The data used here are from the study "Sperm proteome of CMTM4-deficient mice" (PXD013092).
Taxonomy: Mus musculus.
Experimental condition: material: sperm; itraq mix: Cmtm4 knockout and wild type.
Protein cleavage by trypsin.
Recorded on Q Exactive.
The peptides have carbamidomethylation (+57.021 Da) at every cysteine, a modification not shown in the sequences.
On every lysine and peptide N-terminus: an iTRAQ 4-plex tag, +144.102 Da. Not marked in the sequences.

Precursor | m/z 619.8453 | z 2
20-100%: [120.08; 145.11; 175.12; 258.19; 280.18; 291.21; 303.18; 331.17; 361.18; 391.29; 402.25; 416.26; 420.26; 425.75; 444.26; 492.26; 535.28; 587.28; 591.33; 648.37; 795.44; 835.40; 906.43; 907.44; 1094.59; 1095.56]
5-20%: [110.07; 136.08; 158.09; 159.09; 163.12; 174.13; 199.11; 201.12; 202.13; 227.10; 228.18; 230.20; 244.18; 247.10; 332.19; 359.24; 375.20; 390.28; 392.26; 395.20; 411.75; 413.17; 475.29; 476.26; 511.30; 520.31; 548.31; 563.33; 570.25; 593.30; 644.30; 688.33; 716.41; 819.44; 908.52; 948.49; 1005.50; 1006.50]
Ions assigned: 331.17 is b2 | 291.21 is y1 | 420.26 is y2 | 145.11 is whole tag | 444.26 is b3 | 591.33 is b4 | 795.44 is y5 | 416.26 is a3 | 402.25 is y2-18 | 303.18 is a2 | 535.28 is y3 | 648.37 is y4 | 120.08 is immonium F | 819.44 is b6 | 563.33 is a4 | 202.13 is b1 | 174.13 is a1 | 908.52 is y6
Possible peptides:
1. GEIFLDEK (high, 99%)
Molecular formula: C51[13C]6H91N11[15N]2O17 | Monoisotopic mass: 1237.6798 Da | Precursor mass error: -3.0 ppm | Bonds covered: 7 of 7 | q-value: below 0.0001